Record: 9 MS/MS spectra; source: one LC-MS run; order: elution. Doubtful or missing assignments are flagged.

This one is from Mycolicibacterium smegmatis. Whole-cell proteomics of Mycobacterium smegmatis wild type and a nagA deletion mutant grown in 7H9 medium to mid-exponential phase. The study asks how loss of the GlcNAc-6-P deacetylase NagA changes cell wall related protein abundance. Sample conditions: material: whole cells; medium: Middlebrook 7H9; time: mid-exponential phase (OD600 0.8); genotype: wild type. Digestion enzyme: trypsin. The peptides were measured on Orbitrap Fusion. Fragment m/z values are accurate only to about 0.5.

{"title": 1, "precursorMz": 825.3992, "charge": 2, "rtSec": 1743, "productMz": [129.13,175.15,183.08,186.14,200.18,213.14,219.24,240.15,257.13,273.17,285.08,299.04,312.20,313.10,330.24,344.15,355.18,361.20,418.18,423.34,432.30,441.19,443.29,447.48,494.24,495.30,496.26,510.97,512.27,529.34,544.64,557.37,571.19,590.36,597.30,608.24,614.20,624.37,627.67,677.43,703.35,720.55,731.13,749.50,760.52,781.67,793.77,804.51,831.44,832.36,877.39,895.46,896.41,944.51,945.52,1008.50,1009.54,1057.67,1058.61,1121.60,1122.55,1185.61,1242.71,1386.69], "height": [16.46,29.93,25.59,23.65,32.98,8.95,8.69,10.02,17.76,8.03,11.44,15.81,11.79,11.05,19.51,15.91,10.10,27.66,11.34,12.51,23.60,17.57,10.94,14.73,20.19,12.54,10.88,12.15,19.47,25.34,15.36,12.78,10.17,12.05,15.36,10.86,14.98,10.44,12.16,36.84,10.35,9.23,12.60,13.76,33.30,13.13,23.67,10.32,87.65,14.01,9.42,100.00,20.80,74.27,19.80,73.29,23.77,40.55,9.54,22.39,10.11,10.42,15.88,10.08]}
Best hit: AQGSGQIIAM[+15.9949]SSAAGER (confident, 99%)
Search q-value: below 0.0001
Fragment matches: 175.15 (y1); 361.20 (y3); 432.30 (y4); 590.36 (y6); 677.43 (y7); 895.46 (y9); 1008.50 (y10); 1121.60 (y11); 200.18 (b2); 257.13 (b3); 344.15 (b4); 529.34 (b6); 877.39 (y9-H2O); 183.08 (b2-NH3); 240.15 (b3-NH3); 512.27 (b6-NH3); 624.37 (b7-H2O); 896.41 (y9 13C); 1009.54 (y10 13C); 1122.55 (y11 13C)

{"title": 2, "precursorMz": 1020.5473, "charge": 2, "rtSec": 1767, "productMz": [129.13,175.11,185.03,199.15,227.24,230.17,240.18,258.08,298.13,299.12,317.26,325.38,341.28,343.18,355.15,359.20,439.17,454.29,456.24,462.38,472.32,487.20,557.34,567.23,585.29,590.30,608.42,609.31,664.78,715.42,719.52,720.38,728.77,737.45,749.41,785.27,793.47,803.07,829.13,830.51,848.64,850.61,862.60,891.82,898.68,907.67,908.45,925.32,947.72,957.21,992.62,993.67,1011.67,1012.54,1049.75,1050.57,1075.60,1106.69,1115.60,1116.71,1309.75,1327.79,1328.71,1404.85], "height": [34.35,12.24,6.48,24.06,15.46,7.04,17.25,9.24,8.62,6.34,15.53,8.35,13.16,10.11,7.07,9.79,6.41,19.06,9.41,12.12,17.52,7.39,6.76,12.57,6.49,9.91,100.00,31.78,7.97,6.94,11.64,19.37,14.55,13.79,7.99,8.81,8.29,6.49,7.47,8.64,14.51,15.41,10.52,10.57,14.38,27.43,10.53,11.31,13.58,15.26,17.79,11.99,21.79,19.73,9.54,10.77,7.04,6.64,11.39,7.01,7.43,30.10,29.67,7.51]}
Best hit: LIAGTEKPDAGHLEPGHGLK (confident, 99%)
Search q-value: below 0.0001
Fragment matches: 317.26 (y3); 454.29 (y4); 608.42 (y6); 737.45 (y7); 850.61 (y8); 1115.60 (y11); 1327.79 (y13); 227.24 (b2); 298.13 (b3); 355.15 (b4); 456.24 (b5); 585.29 (b6); 862.60 (b17^2); 947.72 (b19^2); 129.13 (y1-H2O); 720.38 (y7-NH3); 1309.75 (y13-H2O); 898.68 (y18-H2O^2); 793.47 (b8-NH3); 199.15 (a2); 557.34 (a6); 1404.85 (a14); 719.52 (y7-H2O or y14-H2O^2); 907.67 (y18^2 or b9-H2O); 1011.67 (precursor-H2O^2); 609.31 (y6 13C); 1116.71 (y11 13C); 1328.71 (y13 13C)

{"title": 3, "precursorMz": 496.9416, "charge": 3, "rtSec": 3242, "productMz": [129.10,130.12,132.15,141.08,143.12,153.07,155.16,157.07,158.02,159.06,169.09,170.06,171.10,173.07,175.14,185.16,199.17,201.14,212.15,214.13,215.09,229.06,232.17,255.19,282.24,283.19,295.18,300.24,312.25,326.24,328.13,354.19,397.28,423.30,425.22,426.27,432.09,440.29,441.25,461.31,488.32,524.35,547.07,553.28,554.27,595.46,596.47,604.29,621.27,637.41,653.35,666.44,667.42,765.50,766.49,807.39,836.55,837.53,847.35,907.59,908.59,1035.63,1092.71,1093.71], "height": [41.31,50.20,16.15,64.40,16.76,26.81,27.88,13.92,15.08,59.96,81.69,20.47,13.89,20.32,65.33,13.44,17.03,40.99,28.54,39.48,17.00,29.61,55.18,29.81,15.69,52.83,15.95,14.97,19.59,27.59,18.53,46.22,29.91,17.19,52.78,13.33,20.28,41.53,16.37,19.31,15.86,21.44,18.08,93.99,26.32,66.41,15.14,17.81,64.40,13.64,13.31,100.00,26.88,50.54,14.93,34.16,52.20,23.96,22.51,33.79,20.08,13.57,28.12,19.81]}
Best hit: APMPGGAAAVLLQHR (confident, 99%)
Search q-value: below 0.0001
Fragment matches: 175.14 (y1); 312.25 (y2); 440.29 (y3); 553.28 (y4); 666.44 (y5); 765.50 (y6); 836.55 (y7); 907.59 (y8); 1035.63 (y10); 1092.71 (y11); 547.07 (y11^2); 595.46 (y12^2); 169.09 (b2); 300.24 (b3); 653.35 (b8); 295.18 (y2-NH3); 282.24 (b3-H2O); 141.08 (a2); 397.28 (b4 or y12^3); 441.25 (y3 13C); 554.27 (y4 13C); 667.42 (y5 13C); 766.49 (y6 13C); 837.53 (y7 13C); 908.59 (y8 13C); 1093.71 (y11 13C)

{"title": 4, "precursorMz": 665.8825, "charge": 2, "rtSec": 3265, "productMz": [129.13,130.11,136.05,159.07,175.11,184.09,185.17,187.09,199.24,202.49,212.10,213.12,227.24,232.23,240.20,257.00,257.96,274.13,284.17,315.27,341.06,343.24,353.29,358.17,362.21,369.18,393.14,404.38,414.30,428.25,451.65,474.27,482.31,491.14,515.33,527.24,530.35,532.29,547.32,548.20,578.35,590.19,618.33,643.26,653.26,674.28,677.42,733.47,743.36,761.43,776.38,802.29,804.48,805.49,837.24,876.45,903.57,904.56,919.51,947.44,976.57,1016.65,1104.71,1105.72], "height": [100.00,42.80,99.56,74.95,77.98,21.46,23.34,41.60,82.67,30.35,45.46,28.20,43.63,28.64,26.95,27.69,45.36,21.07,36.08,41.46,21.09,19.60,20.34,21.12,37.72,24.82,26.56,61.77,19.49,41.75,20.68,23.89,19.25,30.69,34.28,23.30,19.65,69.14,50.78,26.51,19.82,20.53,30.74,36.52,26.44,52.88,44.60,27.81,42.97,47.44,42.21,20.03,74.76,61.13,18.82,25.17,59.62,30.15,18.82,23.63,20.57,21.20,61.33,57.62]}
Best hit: LLGATVVSVEAGSK (confident, 99%)
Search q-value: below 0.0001
Fragment matches: 362.21 (y4); 491.14 (y5); 590.19 (y6); 677.42 (y7); 776.38 (y8); 976.57 (y10); 1104.71 (y12); 227.24 (b2); 284.17 (b3); 129.13 (y1-H2O); 274.13 (y3-NH3); 474.27 (y5-NH3); 199.24 (a2)

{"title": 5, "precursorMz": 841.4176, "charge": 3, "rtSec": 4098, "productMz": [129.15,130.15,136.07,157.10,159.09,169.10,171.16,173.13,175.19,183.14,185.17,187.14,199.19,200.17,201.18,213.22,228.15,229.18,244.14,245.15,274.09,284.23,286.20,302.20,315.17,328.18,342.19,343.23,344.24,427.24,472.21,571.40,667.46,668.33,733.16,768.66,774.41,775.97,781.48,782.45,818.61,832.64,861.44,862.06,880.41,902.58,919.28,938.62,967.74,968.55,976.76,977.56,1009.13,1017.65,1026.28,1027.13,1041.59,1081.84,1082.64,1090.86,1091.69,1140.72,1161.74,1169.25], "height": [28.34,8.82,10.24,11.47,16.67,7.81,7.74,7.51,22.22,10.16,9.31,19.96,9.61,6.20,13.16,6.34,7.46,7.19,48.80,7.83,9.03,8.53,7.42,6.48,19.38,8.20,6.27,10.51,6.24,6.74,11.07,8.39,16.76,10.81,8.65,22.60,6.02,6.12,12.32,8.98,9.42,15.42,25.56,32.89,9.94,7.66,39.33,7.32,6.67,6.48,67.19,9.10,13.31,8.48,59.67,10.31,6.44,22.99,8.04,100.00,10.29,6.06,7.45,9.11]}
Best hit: DAGVEVDDSVANRWQVNPGPVAAR (confident, 99%)
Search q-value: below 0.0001
Fragment matches: 175.19 (y1); 667.46 (y7); 781.48 (y8); 880.41 (y9); 733.16 (y13^2); 768.66 (y14^2); 861.44 (y16^2); 919.28 (y17^2); 976.76 (y18^2); 1026.28 (y19^2); 1090.86 (y20^2); 187.14 (b2); 244.14 (b3); 343.23 (b4); 472.21 (b5); 571.40 (b6); 157.10 (y1-H2O); 228.15 (y2-H2O); 967.74 (y18-H2O^2); 1081.84 (y20-H2O^2); 169.10 (b2-H2O); 315.17 (a4)

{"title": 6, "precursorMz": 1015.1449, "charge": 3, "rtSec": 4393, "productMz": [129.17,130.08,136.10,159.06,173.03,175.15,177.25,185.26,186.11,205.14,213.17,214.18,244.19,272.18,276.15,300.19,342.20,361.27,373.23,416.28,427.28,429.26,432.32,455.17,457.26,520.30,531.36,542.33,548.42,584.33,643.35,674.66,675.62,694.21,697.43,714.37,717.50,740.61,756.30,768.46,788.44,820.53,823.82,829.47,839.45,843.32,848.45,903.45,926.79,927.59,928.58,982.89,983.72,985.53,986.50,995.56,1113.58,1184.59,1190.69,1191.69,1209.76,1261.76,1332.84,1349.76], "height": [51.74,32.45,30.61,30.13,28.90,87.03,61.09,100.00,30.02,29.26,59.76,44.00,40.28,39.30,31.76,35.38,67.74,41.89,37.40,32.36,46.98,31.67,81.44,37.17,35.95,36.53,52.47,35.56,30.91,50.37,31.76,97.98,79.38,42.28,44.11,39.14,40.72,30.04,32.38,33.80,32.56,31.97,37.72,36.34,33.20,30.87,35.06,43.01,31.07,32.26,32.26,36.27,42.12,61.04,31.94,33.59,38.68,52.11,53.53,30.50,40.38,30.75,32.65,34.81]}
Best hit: IASNLDVFGFELTADEMETLNGLDDGTR (tentative, 60%); alternatively another sequence or form (tentative, 40%)
Fragment matches: 175.15 (y1); 276.15 (y2); 1190.69 (y11); 185.26 (b2); 272.18 (b3); 927.59 (b17^2); 1184.59 (b22^2); 244.19 (a3); 1191.69 (y11 13C)

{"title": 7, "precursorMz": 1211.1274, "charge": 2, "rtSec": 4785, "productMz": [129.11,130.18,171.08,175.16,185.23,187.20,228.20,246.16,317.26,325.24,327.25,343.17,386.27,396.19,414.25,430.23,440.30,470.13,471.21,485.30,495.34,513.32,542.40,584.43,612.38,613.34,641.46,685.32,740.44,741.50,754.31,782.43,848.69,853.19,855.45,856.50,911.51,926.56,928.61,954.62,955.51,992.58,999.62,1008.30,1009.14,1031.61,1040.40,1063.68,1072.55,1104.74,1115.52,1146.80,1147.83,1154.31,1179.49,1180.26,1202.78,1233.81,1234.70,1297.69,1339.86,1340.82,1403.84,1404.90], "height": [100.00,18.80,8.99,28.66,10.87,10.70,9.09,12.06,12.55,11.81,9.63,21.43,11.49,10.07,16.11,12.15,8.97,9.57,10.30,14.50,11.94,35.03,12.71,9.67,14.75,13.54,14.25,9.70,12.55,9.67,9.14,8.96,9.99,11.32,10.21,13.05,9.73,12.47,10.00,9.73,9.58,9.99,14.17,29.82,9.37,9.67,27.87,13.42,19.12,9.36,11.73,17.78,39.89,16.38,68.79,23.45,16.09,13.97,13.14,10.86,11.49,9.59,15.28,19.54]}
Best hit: DVKPTGSAVVGLSM[+15.9949]AGSSALM[+15.9949]LAAR (confident, 99%)
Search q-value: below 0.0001
Fragment matches: 175.16 (y1); 246.16 (y2); 317.26 (y3); 430.23 (y4); 848.69 (y8); 992.58 (y10); 1063.68 (y11); 1297.69 (y13); 1040.40 (y22^2); 343.17 (b3); 440.30 (b4); 685.32 (b7); 855.45 (b9); 954.62 (b10); 228.20 (y2-H2O); 325.24 (b3-H2O); 187.20 (a2); 513.32 (a5); 926.56 (a10)

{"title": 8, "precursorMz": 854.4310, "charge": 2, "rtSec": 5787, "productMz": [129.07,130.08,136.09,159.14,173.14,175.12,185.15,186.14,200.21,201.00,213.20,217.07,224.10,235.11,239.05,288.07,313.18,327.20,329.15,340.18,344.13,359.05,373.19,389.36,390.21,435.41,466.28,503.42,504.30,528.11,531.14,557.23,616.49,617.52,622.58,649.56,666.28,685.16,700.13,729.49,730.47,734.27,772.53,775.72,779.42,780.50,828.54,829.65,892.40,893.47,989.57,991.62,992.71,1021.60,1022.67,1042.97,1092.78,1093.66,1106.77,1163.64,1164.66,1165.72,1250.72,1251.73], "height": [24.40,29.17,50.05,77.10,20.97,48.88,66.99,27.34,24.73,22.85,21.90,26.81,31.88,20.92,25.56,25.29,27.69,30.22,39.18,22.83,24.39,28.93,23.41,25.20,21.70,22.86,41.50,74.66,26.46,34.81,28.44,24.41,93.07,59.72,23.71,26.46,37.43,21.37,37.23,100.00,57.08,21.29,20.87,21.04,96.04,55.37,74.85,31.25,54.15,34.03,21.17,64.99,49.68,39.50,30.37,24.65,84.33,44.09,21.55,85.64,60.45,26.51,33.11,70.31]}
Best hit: GALSESAAEILAEAGYR (confident, 99%)
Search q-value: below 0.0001
Fragment matches: 175.12 (y1); 466.28 (y4); 666.28 (y6); 779.42 (y7); 892.40 (y8); 1021.60 (y9); 1092.78 (y10); 1163.64 (y11); 1250.72 (y12); 734.27 (y14^2); 129.07 (b2); 329.15 (b4); 616.49 (b7); 224.10 (b3-H2O); 136.09 (imm(Y)); 780.50 (y7 13C); 893.47 (y8 13C); 1022.67 (y9 13C); 1093.66 (y10 13C); 1164.66 (y11 13C)

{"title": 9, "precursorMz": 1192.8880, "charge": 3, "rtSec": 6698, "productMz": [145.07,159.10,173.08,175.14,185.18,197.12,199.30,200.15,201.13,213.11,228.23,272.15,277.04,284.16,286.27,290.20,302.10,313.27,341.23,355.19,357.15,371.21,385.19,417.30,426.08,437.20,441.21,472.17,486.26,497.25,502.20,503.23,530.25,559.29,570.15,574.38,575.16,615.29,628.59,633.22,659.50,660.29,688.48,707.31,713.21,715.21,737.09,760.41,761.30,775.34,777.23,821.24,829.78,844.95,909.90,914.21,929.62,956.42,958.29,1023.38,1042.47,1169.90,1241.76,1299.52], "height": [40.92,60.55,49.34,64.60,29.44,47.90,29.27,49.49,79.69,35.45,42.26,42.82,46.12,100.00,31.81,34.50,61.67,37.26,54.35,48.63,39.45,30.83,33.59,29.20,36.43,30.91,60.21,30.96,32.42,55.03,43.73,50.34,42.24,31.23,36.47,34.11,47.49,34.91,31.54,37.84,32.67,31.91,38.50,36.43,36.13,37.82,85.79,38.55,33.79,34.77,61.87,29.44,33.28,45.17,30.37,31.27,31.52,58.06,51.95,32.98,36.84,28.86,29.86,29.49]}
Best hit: AETAEVGWFELDTDDAGLIAPGPWFQWHFDR (fairly confident, 90%)
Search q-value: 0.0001
Fragment matches: 175.14 (y1); 290.20 (y2); 437.20 (y3); 574.38 (y4); 760.41 (y5); 914.21 (y15^2); 201.13 (b2); 302.10 (b3); 502.20 (b5); 173.08 (a2); 159.10 (imm(W))